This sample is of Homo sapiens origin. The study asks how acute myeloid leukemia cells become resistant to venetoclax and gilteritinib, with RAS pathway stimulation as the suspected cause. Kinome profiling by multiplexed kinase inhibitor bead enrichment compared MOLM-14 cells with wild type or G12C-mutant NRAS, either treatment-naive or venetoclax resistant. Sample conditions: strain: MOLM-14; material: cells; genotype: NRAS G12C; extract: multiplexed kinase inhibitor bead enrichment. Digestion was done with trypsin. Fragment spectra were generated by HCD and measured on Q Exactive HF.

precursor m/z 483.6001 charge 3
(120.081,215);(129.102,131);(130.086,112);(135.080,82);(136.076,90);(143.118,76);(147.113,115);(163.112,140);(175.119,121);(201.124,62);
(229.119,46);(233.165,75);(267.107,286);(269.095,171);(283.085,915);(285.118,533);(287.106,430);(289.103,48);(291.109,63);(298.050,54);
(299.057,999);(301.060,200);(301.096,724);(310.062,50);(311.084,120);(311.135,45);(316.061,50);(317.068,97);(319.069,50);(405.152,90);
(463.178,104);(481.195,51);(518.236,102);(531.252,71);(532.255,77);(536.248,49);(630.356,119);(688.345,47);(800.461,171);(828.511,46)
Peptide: [+42.0106]-HENIIGINDIIR (confidence 30%)
Precursor neutral mass: 1447.778 Da
Annotated peaks: 800.461 y7 | 175.119 y1 | 630.356 y5 | 518.236 b4-H2O | 405.152 b3-H2O | 291.109 b2-H2O | 536.248 b4 | 688.345 b6-H2O